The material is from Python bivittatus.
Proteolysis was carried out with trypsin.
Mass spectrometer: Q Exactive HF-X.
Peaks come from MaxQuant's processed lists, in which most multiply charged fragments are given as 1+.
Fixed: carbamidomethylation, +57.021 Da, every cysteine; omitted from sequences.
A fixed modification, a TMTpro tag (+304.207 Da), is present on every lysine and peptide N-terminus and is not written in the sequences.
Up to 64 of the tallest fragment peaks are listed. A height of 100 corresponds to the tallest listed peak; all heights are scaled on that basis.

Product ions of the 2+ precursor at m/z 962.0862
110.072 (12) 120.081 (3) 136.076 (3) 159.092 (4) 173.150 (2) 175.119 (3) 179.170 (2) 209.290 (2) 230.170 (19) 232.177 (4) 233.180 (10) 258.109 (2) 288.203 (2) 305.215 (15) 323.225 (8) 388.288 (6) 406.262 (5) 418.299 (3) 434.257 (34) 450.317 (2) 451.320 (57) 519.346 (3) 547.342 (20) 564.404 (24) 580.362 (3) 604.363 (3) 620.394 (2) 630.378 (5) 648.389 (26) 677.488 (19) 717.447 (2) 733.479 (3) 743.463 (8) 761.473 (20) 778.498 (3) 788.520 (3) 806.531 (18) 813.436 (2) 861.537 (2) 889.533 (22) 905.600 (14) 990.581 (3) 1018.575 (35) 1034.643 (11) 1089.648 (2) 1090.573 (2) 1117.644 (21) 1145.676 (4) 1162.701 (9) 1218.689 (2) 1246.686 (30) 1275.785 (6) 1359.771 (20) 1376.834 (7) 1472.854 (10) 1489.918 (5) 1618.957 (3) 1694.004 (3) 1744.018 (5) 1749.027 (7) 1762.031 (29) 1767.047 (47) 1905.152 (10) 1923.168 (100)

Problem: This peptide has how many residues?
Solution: 11 amino acid residues.

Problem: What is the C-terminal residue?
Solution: K (lysine).

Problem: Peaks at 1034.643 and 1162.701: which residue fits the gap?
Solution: The gap is 128.058, which matches glutamine (Q), residue mass 128.059.

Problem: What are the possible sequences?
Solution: ELTLQEVELLK
Posterior probability: 99%

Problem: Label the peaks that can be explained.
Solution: 258.109 [internal QE] | 305.215 [intact tag] | 406.262 [a1+] | 434.257 [b1+] | 451.320 [y1+] | 519.346 [a2+] | 547.342 [b2+] | 564.404 [y2+] | 620.394 [a3+] | 630.378 [b3-H2O+] | 648.389 [b3+] | 677.488 [y3+] | 733.479 [a4+] | 743.463 [b4-H2O+] | 761.473 [b4+] | 788.520 [y4-H2O+] | 806.531 [y4+] | 861.537 [a5+] | 889.533 [b5+] | 905.600 [y5+] | 990.581 [a6+] | 1018.575 [b6+] | 1034.643 [y6+] | 1089.648 [a7+] | 1117.644 [b7+] | 1145.676 [y7-NH3+] | 1162.701 [y7+] | 1218.689 [a8+] | 1246.686 [b8+] | 1275.785 [y8+] | 1359.771 [b9+] | 1376.834 [y9+] | 1472.854 [b10+] | 1489.918 [y10+] | 1923.168 [parent+]